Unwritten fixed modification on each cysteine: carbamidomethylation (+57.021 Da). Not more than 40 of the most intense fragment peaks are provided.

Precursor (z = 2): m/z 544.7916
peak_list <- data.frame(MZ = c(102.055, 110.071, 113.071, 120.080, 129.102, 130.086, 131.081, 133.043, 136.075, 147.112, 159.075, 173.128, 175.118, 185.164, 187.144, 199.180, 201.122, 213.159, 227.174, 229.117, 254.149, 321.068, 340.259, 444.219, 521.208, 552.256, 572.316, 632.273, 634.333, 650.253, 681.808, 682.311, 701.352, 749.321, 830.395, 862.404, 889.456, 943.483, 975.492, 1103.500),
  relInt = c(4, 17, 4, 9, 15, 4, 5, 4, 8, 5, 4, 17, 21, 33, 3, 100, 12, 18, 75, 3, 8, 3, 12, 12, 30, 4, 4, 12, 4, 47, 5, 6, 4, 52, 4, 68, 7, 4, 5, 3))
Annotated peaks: 175.118 -> y1, 521.208 -> y4, 650.253 -> y5, 749.321 -> y6, 862.404 -> y7, 975.492 -> y8, 227.174 -> b2, 340.259 -> b3, 199.180 -> a2, 185.164 -> int IV-CO, 201.122 -> int VE-CO, 213.159 -> int IV, 229.117 -> int VE, 102.055 -> immonium E, 133.043 -> immonium C(cam)
Call: LIIVEGCQ(deam)R - 98%
Elemental formula: C46H81N13O15S
Mass error: -0.9 ppm
Explained intensity: 74%
Bond coverage: 6 of 8
Measured neutral mass: 1087.569 Da

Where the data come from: Sampled organism(s): Homo sapiens. Recorded for this sample: material: cells; treatment: bait: FLAG-S-USP46; extract: tandem affinity purification (anti-FLAG then S-protein). Protein cleavage by trypsin. Measured on Q Exactive (HCD).